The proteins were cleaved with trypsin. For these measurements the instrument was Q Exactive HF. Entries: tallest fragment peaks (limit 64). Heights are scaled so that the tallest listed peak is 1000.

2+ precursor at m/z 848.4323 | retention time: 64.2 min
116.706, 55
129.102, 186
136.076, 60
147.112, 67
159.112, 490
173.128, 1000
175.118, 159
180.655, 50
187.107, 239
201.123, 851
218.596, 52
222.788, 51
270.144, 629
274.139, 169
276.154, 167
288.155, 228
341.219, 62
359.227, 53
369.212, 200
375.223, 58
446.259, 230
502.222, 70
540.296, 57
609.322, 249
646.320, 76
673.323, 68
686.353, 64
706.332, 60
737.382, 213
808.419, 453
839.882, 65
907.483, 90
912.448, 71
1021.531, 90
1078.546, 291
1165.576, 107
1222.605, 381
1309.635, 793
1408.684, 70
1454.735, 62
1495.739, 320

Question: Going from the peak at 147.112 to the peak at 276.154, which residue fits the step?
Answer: The separation is 129.042, consistent with glutamate (E) at residue mass 129.043.

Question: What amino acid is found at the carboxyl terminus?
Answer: K, that is, lysine.

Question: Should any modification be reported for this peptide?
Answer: No reportable modification.

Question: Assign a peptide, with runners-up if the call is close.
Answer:
1. TVSVSGSGNVAQYAVEK - 0.99

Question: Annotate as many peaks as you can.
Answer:
173.13  a2
201.12  b2
1309.64  y13
270.14  b3-18
159.11  int(VS-28)
808.42  y7
1222.61  y12
1495.74  y15
1078.55  y10
609.32  y5
187.11  int(VS)
446.26  y4
288.16  b3
737.38  y6
369.21  b4-18
129.10  y1-18
274.14  int(SVS)
276.15  y2
1165.58  y11
1021.53  y9
907.48  y8
646.32  y13-18(2+)
147.11  y1
136.08  Y immonium
375.22  y3

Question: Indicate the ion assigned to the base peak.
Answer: The peak at m/z 173.128 is a2: the first 2 residues (TV), charge 1+, minus CO.

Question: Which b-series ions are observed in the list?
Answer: b2 and b3.

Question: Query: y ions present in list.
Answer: y1, y2, y3, y4, y5, y6, y7, y8, y9, y10, y11, y12, y13 and y15.

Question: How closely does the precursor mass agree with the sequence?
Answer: The theoretical m/z is 848.4310, which gives an error of +1.5 ppm.